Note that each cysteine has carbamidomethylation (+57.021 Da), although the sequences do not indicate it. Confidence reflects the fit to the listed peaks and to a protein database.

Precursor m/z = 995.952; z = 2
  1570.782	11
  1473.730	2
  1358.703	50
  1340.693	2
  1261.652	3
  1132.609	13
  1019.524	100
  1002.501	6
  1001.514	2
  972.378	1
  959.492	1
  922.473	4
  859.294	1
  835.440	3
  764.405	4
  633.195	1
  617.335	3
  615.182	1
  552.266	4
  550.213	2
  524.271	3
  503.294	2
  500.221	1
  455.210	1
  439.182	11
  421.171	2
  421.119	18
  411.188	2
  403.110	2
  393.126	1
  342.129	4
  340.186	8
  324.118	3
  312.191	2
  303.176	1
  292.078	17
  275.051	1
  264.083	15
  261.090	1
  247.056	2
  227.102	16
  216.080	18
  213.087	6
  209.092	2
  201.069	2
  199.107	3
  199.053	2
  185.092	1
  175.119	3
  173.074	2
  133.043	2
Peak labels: 175.12 [y1] | 303.18 [y2] | 503.29 [y4] | 617.34 [y5] | 764.41 [y6] | 835.44 [y7] | 922.47 [y8] | 1019.52 [y9] | 1132.61 [y10] | 1261.65 [y11] | 1358.70 [y12] | 1473.73 [y13] | 1570.78 [y14] | 292.08 [b2] | 421.12 [b3] | 633.20 [b5] | 859.29 [b7] | 972.38 [b8] | 1001.51 [y9-H2O] | 1002.50 [y9-NH3] | 1340.69 [y12-H2O] | 403.11 [b3-H2O] | 133.04 [a1] | 264.08 [a2] | 393.13 [a3] | 185.09 [internal PS] | 199.11 [internal EP-CO] | 209.09 [internal EP-H2O] | 213.09 [internal PD] | 227.10 [internal EP] | 261.09 [internal ME] | 324.12 [internal EPD-H2O] | 340.19 [internal PEI] | 342.13 [internal EPD] | 439.18 [internal EPDP] | 455.21 [internal DPEI] | 524.27 [internal PEIPS] | 552.27 [internal PDPEI]
Candidates, best first:
1) CMEPDPEIPSAFNSLQR (high, 99%)
Elemental formula: C84H131N23O29S2
Bond coverage: 14 of 16
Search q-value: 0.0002
Stretches of unproven order: C1-M2, S14-L15

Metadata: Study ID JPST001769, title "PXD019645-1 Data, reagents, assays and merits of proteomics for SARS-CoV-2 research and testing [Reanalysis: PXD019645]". Enzymatic digestion was performed using trypsin. Tandem mass spectra were obtained on Orbitrap Fusion Lumos.